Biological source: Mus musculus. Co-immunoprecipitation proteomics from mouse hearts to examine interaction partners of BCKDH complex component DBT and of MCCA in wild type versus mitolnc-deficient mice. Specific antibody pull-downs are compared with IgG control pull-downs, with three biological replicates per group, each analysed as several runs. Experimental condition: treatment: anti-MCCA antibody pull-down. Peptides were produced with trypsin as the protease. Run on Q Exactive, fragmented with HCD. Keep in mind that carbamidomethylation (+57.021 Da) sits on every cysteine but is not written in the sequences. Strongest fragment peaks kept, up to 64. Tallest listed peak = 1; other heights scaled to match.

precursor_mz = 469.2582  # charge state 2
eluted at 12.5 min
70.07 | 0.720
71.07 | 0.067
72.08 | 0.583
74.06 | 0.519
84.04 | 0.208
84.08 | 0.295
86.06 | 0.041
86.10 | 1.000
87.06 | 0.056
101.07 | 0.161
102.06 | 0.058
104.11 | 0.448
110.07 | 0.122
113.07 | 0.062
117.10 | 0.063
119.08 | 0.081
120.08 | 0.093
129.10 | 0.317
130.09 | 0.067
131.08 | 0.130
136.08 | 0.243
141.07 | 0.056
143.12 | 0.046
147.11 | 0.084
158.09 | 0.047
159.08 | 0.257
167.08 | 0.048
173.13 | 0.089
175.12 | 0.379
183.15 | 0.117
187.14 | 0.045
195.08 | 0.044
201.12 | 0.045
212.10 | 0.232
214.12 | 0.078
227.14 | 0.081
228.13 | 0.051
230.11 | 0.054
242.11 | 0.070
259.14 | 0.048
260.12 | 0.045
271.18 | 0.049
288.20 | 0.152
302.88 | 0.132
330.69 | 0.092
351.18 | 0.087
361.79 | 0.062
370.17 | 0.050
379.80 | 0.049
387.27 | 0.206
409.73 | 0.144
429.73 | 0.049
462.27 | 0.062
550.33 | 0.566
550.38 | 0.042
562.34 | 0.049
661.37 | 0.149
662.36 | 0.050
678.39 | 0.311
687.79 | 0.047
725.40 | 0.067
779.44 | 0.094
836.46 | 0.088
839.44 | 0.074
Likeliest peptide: TGTQYVLR
Est. probability: 0.99
PTMs: none; Mass error: -1.1 ppm; Share of listed intensity explained: 58%; Cleavages seen: 7 of 7; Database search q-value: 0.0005
Peak assignments:
70.07 | 0.720 "none"
71.07 | 0.067 "none"
72.08 | 0.583 "imm V"
74.06 | 0.519 "a1"
84.04 | 0.208 "imm Q-NH3"
84.08 | 0.295 "none"
86.06 | 0.041 "none"
86.10 | 1.000 "imm L/I"
87.06 | 0.056 "none"
101.07 | 0.161 "imm Q"
102.06 | 0.058 "none"
104.11 | 0.448 "none"
110.07 | 0.122 "none"
113.07 | 0.062 "none"
117.10 | 0.063 "none"
119.08 | 0.081 "none"
120.08 | 0.093 "none"
129.10 | 0.317 "none"
130.09 | 0.067 "none"
131.08 | 0.130 "a2"
136.08 | 0.243 "imm Y"
141.07 | 0.056 "b2-H2O"
143.12 | 0.046 "none"
147.11 | 0.084 "none"
158.09 | 0.047 "y1-NH3"
159.08 | 0.257 "b2"
167.08 | 0.048 "none"
173.13 | 0.089 "none"
175.12 | 0.379 "y1"
183.15 | 0.117 "none"
187.14 | 0.045 "none"
195.08 | 0.044 "none"
201.12 | 0.045 "none"
212.10 | 0.232 "internal TQ-H2O"
214.12 | 0.078 "none"
227.14 | 0.081 "none"
228.13 | 0.051 "none"
230.11 | 0.054 "internal TQ"
242.11 | 0.070 "b3-H2O"
259.14 | 0.048 "none"
260.12 | 0.045 "b3"
271.18 | 0.049 "y2-NH3"
288.20 | 0.152 "y2"
302.88 | 0.132 "none"
330.69 | 0.092 "none"
351.18 | 0.087 "none"
361.79 | 0.062 "none"
370.17 | 0.050 "b4-H2O"
379.80 | 0.049 "none"
387.27 | 0.206 "y3"
409.73 | 0.144 "y7-H2O^2+"
429.73 | 0.049 "none"
462.27 | 0.062 "none"
550.33 | 0.566 "y4"
550.38 | 0.042 "none"
562.34 | 0.049 "none"
661.37 | 0.149 "y5-NH3"
662.36 | 0.050 "none"
678.39 | 0.311 "y5"
687.79 | 0.047 "none"
725.40 | 0.067 "none"
779.44 | 0.094 "y6"
836.46 | 0.088 "y7"
839.44 | 0.074 "none"